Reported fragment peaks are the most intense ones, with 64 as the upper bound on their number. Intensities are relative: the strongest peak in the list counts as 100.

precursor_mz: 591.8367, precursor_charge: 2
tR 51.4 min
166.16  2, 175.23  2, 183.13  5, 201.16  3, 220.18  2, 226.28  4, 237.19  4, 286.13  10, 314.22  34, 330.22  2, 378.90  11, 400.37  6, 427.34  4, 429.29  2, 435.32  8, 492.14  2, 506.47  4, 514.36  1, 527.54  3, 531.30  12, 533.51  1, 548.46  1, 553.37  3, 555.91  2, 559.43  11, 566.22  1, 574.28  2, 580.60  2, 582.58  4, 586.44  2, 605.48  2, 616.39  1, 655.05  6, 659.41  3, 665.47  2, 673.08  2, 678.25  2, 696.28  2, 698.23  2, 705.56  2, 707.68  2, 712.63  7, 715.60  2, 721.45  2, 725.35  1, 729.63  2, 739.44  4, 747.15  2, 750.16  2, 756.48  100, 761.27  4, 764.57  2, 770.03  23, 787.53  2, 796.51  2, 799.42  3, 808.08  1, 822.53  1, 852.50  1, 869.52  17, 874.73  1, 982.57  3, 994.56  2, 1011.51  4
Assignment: [Acetyl]-SALLPKPQMR
Conf.: almost certain
Mods: acetylation on the N-terminus; Theoretical neutral mass: 1181.6591 Da; Matched intensity: 61%; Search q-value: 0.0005; Measured neutral mass: 1181.659 Da; Residues whose order the peaks leave open: P7-R10
Annotation: 183.13 -> b2-18, 201.16 -> b2, 286.13 -> a3, 314.22 -> b3, 330.22 -> y5^2, 378.90 -> y6^2, 427.34 -> b4, 435.32 -> y7^2, 506.47 -> b5-18, 527.54 -> y9^2, 531.30 -> y4, 659.41 -> y5, 739.44 -> y6-17, 756.48 -> y6, 869.52 -> y7, 982.57 -> y8

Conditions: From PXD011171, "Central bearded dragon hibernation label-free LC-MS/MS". Organism: Pogona vitticeps. Tissue homogenized in RIPA buffer with protease inhibitors, trypsin digestion, nanoLC C18 60 min gradient, Orbitrap Fusion Lumos positive DDA, HCD with ion-trap MS2, label-free quantification, Mascot search. Peptides were generated by digestion with trypsin. MS instrument: Orbitrap Fusion Lumos. Fragments were measured at unit resolution, so match them within 0.5 m/z.